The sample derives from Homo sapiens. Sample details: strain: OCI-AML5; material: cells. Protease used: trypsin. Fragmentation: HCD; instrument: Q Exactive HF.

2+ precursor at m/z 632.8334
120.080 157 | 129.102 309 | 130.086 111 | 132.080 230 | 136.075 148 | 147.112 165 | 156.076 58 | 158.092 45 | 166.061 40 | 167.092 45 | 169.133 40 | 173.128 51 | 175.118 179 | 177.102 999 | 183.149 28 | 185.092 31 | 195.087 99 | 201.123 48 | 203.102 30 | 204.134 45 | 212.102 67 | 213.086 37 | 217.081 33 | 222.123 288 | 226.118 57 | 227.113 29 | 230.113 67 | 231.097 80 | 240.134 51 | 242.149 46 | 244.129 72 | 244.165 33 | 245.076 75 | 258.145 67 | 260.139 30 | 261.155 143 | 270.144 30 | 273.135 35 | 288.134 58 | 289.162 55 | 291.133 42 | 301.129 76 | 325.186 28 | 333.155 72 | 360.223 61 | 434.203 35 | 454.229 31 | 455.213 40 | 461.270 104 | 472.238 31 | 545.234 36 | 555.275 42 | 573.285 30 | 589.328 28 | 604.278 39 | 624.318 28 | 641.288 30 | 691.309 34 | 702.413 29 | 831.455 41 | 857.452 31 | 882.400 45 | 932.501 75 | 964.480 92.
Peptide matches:
- (+57.02)-FQTEIQTVNK	0.75
Peak labels: 120.080 = imm(F), 129.102 = y1-H2O, 130.086 = y1-NH3, 147.112 = y1, 173.128 = internal TV-CO, 177.102 = a1, 201.123 = internal TV, 203.102 = internal TE-CO, 212.102 = internal QT-H2O, 213.086 = internal TE-H2O, 230.113 = internal QT, 231.097 = internal TE, 242.149 = internal IQ, 244.129 = y2-NH3, 261.155 = y2, 333.155 = b2, 360.223 = y3, 434.203 = b3, 461.270 = y4, 472.238 = internal QTEI, 545.234 = b4-H2O, 589.328 = y5, 624.318 = p-NH3^2, 702.413 = y6, 831.455 = y7, 932.501 = y8